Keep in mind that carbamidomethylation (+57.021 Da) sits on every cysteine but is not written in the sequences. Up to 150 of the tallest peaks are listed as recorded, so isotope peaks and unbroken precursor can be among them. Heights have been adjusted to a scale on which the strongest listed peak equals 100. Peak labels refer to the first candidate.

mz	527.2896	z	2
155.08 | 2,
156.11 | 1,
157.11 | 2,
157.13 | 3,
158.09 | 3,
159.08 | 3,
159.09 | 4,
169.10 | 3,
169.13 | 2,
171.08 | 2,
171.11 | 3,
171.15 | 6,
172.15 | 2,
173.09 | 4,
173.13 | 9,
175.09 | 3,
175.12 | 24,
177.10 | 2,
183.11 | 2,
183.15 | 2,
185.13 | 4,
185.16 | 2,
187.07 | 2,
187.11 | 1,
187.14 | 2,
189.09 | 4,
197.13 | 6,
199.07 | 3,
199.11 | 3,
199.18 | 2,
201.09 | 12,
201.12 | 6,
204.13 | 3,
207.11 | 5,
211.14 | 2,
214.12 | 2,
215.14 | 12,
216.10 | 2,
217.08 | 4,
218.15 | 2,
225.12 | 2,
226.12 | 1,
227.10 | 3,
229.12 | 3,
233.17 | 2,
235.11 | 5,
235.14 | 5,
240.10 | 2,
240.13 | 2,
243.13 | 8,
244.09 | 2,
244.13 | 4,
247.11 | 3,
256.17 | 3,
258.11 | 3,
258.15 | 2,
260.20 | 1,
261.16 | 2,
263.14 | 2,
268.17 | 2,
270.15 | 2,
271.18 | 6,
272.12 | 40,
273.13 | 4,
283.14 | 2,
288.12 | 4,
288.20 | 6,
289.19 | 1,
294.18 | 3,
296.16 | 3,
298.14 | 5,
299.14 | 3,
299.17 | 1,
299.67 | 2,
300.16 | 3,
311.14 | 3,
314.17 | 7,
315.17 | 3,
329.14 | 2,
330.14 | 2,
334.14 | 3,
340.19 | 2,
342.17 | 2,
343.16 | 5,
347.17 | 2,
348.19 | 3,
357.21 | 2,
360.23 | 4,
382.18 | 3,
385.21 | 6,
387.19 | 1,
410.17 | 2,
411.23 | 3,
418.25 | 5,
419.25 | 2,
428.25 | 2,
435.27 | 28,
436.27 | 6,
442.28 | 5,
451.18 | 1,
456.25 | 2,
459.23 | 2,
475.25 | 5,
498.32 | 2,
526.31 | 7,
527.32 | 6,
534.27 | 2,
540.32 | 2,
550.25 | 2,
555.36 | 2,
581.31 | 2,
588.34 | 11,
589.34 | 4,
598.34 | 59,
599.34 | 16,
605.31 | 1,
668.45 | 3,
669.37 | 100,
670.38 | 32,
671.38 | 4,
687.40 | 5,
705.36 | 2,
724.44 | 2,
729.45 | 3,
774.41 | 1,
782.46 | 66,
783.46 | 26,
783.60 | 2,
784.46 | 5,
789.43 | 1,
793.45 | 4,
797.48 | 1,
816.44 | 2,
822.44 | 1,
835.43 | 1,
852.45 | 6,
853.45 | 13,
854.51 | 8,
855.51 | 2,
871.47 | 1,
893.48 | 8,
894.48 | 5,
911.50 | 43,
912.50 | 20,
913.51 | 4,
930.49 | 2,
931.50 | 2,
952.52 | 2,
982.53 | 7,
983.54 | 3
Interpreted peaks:
  157.11 y1-H2O
  157.13 int(LA-CO)
  158.09 y1-NH3
  173.09 int(AE-CO)
  175.12 y1
  185.13 int(LA)
  201.09 int(AE)
  207.11 int(AY-CO)
  215.14 int(EL-CO)
  225.12 int(EL-H2O)
  233.17 int(FL-CO)
  235.11 int(AY)
  243.13 int(EL)
  244.13 a3
  261.16 int(FL)
  271.18 y2-NH3
  272.12 b3
  273.13 b3 isotope
  283.14 int(YF-CO)
  288.20 y2
  296.16 int(AEL-H2O)
  299.67 y4++
  311.14 int(YF)
  314.17 int(AEL)
  348.19 int(LAY)
  357.21 a4
  382.18 int(AYF)
  385.21 b4
  418.25 y3-NH3
  419.25 y3-NH3 isotope
  428.25 a5
  435.27 y3
  436.27 y3 isotope
  456.25 b5
  581.31 y4-NH3
  598.34 y4
  599.34 y4 isotope
  669.37 y5
  670.38 y5 isotope
  671.38 y5 2nd isotope
  782.46 y6
  783.46 y6 isotope
  784.46 y6 2nd isotope
  893.48 y7-H2O
  894.48 y7-H2O isotope
  911.50 y7
  912.50 y7 isotope
  913.51 y7 2nd isotope
  982.53 y8
  983.54 y8 isotope
Sequences that fit: {"AAELAYFLR": "99%"}
Mods: none
Molecular formula: C50H76N12O13
Calculated monoisotopic mass: 1052.5655 Da
Backbone bonds with an ion: 8 of 8

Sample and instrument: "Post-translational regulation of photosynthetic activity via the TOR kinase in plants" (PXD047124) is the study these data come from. The analysed material came from Nicotiana benthamiana. Recorded for this sample: material: leaf; treatment: biotin labelling; time: 2 h; extract: streptavidin enrichment of biotinylated proteins. Cleavage enzyme: trypsin. The fragmentation method was HCD, and the measurements were made on Q Exactive.